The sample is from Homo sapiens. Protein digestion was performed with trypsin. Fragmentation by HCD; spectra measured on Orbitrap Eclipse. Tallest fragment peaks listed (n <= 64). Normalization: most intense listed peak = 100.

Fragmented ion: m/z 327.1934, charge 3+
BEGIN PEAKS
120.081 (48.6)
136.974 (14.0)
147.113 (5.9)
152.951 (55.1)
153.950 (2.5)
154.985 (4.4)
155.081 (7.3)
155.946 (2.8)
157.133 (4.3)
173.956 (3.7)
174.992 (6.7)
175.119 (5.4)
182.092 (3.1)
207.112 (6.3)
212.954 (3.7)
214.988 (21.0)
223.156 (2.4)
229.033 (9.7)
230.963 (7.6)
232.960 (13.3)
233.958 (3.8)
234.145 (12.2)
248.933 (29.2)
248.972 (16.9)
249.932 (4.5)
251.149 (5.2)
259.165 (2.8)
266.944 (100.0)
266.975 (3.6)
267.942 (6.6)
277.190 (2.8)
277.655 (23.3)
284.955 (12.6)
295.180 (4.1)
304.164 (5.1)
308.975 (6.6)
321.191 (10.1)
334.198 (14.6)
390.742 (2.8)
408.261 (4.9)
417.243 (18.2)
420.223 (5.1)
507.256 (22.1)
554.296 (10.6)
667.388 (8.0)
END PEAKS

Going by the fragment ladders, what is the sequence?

Since the precursor at m/z 327.1934 has charge 3+, its neutral mass is 978.558 Da.

y-ion series, C-terminus onward, starting at 19.018 (water plus a proton):
y1 175.119: +156.101 = R
y2 304.164: +129.045 = E
y3 417.243: +113.079 = L/I
y4 554.296: +137.053 = H
y5 667.388: +113.092 = L/I
Going from the last y ion to the whole peptide (MH+): 312.18 = an unread stretch

Putting the steps together: <gap 312.18>LHLER. This is not a full sequence. Mass does not tell L from I, so L stands for either.

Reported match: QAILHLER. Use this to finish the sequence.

- QAI: calculated 312.180, observed 312.18
Total: 978.561 Da calculated, 978.558 Da from the precursor.

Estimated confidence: confident
Peak identities: 175.12 [y1]; 304.16 [y2]; 417.24 [y3]; 554.30 [y4]; 277.66 [y4 2+]; 667.39 [y5]; 334.20 [y5 2+]; 390.74 [y6 2+]; 182.09 [b2-H2O]; 295.18 [b3-H2O]; 408.26 [b4-H2O]; 321.19 [parent-H2O 3+]